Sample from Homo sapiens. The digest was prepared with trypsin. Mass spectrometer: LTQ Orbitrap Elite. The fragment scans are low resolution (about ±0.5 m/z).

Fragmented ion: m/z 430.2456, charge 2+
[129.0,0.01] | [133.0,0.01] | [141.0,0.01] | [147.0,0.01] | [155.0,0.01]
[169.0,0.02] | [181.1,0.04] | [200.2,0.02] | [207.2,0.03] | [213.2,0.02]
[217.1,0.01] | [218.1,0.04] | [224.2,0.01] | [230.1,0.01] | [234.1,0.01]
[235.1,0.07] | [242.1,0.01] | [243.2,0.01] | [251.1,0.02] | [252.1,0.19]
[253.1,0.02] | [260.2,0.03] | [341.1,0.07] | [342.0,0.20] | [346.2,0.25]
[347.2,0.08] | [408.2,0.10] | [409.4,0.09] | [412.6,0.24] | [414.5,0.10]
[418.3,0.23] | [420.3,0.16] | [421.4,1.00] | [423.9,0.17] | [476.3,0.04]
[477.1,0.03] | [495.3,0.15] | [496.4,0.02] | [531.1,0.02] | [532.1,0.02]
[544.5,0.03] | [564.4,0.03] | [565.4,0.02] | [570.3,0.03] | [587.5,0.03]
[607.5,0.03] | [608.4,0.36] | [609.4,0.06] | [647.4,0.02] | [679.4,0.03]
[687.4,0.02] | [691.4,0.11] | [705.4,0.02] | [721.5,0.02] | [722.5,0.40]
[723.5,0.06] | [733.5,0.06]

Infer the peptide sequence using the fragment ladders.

The precursor at m/z 430.2456 with charge 2+ has a neutral mass of 858.477 Da.

The y ions, taken from the C-terminus, build up from water plus a proton (19.018):
y(n) 181.1: +162.1 = unidentified residues
y(n) 408.2: +227.1 = a mass that would fit A + R, or K/Q + V, or L/I + N
y(n) 495.3: +87.1 = S
y(n) 608.4: +113.1 = L/I
y(n) 722.5: +114.1 = N
Last y ion to MH+: 137.0 = H

b-ion series, N-terminus onward, starting at 1.007 (a proton):
b2 252.1: +251.1 = a mass that would fit H + N
b(n) 679.4: +427.3 = unidentified residues
Difference between MH+ less water and the last b ion: 162.1 = unidentified residues

Together the steps give HNLS(227.1 Da)(162.1 Da), with each open stretch written as its mass. L stands for leucine or isoleucine, which have the same mass.

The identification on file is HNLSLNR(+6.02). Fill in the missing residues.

The gap of 227.1 is LN, calculated 227.127.
The gap of 162.1 is R(+6.02), calculated 162.121.
The whole peptide comes to 858.477 Da, against 858.477 measured.

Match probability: 0.99
Assigned peaks:
| m/z | ion |
|---|---|
| 181.1 | y1 |
| 408.2 | y3 |
| 495.3 | y4 |
| 608.4 | y5 |
| 722.5 | y6 |
| 252.1 | b2 |
| 679.4 | b6 |
| 235.1 | b2-NH3 |
| 421.4 | precursor-H2O^2+ |
| 496.4 | y4 isotope |
| 609.4 | y5 isotope |
| 723.5 | y6 isotope |